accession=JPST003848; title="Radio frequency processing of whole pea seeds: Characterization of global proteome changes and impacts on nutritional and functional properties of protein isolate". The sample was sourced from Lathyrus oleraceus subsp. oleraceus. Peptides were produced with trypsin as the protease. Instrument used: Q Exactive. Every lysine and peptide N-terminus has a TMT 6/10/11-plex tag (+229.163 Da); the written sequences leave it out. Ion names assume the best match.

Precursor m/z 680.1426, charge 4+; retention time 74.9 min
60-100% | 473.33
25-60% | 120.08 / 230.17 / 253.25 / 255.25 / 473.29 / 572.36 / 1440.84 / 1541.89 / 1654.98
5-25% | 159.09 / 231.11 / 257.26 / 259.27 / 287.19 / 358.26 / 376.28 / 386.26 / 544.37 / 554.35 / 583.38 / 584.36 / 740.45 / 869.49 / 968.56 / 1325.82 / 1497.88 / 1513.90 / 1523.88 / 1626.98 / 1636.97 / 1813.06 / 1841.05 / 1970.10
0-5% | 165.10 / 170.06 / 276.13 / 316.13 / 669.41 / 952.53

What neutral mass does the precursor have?
Result 2716.541 Da; calc: (m/z − 1.00728) × 4.

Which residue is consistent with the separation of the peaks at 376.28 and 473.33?
Observed difference: 97.05. Matching residue: proline (P). Residue mass: 97.05.

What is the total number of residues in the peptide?
It has 18 residues.

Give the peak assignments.
376.28 y_1
473.33 y_2
287.19 b_1
386.26 b_2
473.29 b_3
572.36 b_4
669.41 b_5
740.45 b_6
968.56 b_8
1325.82 b_9
1440.84 b_10
1541.89 b_11
1654.98 b_12
1841.05 b_13
1970.10 b_14
583.38 y_3-H2O
584.36 y_3-NH3
554.35 b_4-H2O
1523.88 b_11-H2O
1636.97 b_12-H2O
358.26 a_2
544.37 a_4
1513.90 a_11
1626.98 a_12
1813.06 a_13
276.13 internal FQ
316.13 internal WE
869.49 internal PALDKD
120.08 imm(F)
159.09 imm(W)
230.17 intact tag

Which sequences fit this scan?
GVSVPALDKDTLWEFQPK - near certain

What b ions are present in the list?
b1, b2, b3, b4, b5, b6, b8, b9, b10, b11, b12, b13 and b14.

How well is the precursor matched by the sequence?
The calculated value is m/z 680.1425, and the resulting error is +0.2 ppm.

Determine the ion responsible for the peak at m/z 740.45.
At m/z 740.45 the ion is b_6, which denotes the first 6 residues (GVSVPA), charge 1+.

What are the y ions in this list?
y1 and y2.